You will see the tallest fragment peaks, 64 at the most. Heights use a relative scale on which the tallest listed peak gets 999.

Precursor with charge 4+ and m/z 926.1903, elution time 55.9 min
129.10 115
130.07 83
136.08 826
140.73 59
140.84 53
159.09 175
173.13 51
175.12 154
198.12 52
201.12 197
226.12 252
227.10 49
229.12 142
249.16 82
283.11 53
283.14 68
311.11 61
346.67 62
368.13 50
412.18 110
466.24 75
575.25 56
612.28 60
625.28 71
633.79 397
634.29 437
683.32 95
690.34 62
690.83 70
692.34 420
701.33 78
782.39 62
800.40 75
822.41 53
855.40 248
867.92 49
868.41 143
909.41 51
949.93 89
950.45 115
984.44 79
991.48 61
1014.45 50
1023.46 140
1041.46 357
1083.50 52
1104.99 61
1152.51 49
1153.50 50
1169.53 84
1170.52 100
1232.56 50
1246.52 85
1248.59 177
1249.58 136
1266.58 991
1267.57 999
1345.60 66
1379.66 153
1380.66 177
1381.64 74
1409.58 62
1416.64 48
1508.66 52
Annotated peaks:
y(1) +R	175.12
y(3) +YQ	466.24
y(5) +PE	692.34
y(5)^2	346.67
y(6) +Y	855.40
y(7) +E	984.44
y(8) +G	1041.46
y(9) +Q	1169.53
y(10) +P	1266.58
y(10)^2	633.79
y(11) +L	1379.66
y(11)^2	690.34
b(2) +VE	229.12
b(7)	701.33
b(8) +V	800.40
b(11) +YER	1248.59
b(16)^2	868.41
b(17)^2 +Y	949.93
b(18)^2 +M(ox)	1023.46
b(19)^2 +Y	1104.99
y(9)-NH3	1152.51
y(10)-NH3^2	625.28
b(6)-H2O	612.28
b(7)-H2O	683.32
b(8)-H2O	782.39
b(18)-H2O^2	1014.45
a(2)	201.12
PQ-CO internal	198.12
PQ internal	226.12
PE internal	227.10
YM(ox)-CO internal	283.11
PQG internal	283.14
YM(ox) internal	311.11
GYM(ox) internal	368.13
PQGE internal	412.18
PQGEY internal	575.25
Y immonium	136.08
W immonium	159.09
y(10)^2 iso1	634.29
y(11)^2 iso1	690.83
y(9)-NH3 iso1	1153.50
y(10) iso1	1267.57
y(11) iso1	1380.66
Best candidate: VEGGTWAVYERPN(deam)FAGYM(ox)YILPQGEYPEYQR with an M+1 precursor (0.90)
Mods: deamidation on N13 and oxidation on M18
Theoretical neutral mass: 3699.6980 Da
Cleavages seen: 17 of 30
Source protein: Gamma-crystallin S (CRYGS, P22914)
Location: 42-72
Stretches of unproven order: V1-E2, G3-A7, Y9-R11, P12-G16, P27-E28, Y29-Q30

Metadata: organism=Homo sapiens. Conditions of this sample: material: lens fiber cells; extract: urea-insoluble fraction; lens region: inner nucleus. The peptides come from proteins digested with trypsin. MS/MS on Q Exactive, fragmentation by HCD.